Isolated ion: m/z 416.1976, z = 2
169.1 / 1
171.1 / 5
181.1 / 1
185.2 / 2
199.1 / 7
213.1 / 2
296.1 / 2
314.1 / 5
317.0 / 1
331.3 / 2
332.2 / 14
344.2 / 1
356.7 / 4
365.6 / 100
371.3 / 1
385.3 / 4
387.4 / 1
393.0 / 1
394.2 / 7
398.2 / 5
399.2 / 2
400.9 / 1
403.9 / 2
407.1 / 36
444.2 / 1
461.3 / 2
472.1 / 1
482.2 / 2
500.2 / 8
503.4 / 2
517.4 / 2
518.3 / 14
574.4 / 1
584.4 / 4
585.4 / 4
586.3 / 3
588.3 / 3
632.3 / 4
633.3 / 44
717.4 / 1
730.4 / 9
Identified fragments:
185.2 → y(1) +R[+10.0083]
332.2 → y(2) +F
461.3 → y(3) +E
518.3 → y(4) +G
633.3 → y(5) +D
730.4 → y(6) +P
365.6 → y(6)(2+)
199.1 → b(2) +TP
314.1 → b(3) +D
500.2 → b(5) +GE
356.7 → y(6)-H2O(2+)
296.1 → b(3)-H2O
482.2 → b(5)-H2O
171.1 → a(2)
407.1 → p-H2O(2+)
Interpretation: TPDGEFR[+10.0083] [confident]
Molecular formula: C29[13C]6H52N6[15N]4O13
Monoisotopic mass: 830.3798 Da
Error: +1.0 ppm
Share of listed intensity explained: 82%
Bonds covered: 6 of 6
Observed mass: 830.381 Da
Residues the ladder does not order: none

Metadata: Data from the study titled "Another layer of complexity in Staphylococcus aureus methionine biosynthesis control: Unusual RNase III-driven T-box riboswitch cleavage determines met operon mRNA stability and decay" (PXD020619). In terms of species, the sample is from Staphylococcus aureus subsp. aureus str. Newman. The proteins underwent trypsin digestion. The peptide ions were fragmented by CID. Low-resolution MS/MS; allow 0.5 m/z on fragment masses.